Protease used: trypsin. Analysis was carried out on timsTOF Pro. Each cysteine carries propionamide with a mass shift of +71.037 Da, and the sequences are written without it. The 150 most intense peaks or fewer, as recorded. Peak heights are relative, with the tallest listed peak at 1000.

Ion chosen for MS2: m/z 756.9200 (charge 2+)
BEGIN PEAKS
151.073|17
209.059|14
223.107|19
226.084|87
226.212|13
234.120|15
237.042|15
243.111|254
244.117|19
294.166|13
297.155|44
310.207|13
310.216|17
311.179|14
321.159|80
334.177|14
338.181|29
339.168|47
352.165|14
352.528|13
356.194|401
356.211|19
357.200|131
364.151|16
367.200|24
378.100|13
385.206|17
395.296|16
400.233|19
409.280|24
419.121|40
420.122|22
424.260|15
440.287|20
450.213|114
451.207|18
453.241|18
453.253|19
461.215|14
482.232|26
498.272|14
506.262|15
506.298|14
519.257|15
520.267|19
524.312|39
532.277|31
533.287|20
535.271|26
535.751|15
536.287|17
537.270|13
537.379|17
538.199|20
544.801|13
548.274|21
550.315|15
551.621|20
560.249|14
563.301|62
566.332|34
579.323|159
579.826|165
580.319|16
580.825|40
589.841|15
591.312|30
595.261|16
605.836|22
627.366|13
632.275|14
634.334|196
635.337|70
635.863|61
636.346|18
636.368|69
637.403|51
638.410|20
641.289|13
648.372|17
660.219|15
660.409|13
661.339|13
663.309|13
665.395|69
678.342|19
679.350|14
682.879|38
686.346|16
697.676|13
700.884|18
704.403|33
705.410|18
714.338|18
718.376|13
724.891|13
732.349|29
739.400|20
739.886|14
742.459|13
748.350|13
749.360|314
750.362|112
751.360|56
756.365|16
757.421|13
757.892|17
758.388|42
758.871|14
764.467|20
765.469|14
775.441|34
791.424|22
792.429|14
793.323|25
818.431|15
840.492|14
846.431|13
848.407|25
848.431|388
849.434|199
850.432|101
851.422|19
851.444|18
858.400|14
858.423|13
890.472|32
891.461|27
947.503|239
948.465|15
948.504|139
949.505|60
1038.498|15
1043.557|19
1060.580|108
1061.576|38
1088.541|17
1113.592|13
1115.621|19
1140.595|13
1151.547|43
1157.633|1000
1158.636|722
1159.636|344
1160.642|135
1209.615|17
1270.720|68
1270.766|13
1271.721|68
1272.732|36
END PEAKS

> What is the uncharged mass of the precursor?
That works out to 1511.825 Da: (m/z − 1.00728) × 2.

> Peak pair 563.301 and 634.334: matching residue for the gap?
Observed difference: 71.033. Matching residue: alanine (A). Residue mass: 71.037.

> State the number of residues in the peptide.
The peptide has 13 residues.

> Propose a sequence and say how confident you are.
NQLPLVVDAICTR (near certain, 99%)

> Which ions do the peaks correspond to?
226.08 b2-NH3; 243.11 b2; 244.12 b2+i; 338.18 b3-H2O; 339.17 b3-NH3; 356.19 b3; 357.20 b3+i; 385.21 internal VVDA; 409.28 internal PLVV; 450.21 y3; 453.24 b4; 524.31 internal PLVVD; 563.30 y4; 566.33 b5; 579.32 y10^2; 579.83 y10^2+i; 634.33 y5; 635.34 y5+i; 635.86 y11^2; 636.35 y5+2i; 636.37 y11^2+i; 637.40 a6; 638.41 a6+i; 648.37 b6-NH3; 665.40 b6; 749.36 y6; 750.36 y6+i; 751.36 y6+2i; 764.47 b7; 765.47 b7+i; 848.43 y7; 849.43 y7+i; 850.43 y7+2i; 947.50 y8; 948.50 y8+i; 949.51 y8+2i; 1043.56 y9-NH3; 1060.58 y9; 1061.58 y9+i; 1140.60 y10-NH3; 1157.63 y10; 1158.64 y10+i; 1159.64 y10+2i; 1160.64 y10+3i; 1270.72 y11; 1271.72 y11+i; 1272.73 y11+2i
Looks chimeric with: SYLNM[Oxidation]DAIMEAIK (2+), giving 704.40 y6; 775.44 y7; 890.47 y8; 1151.55 y10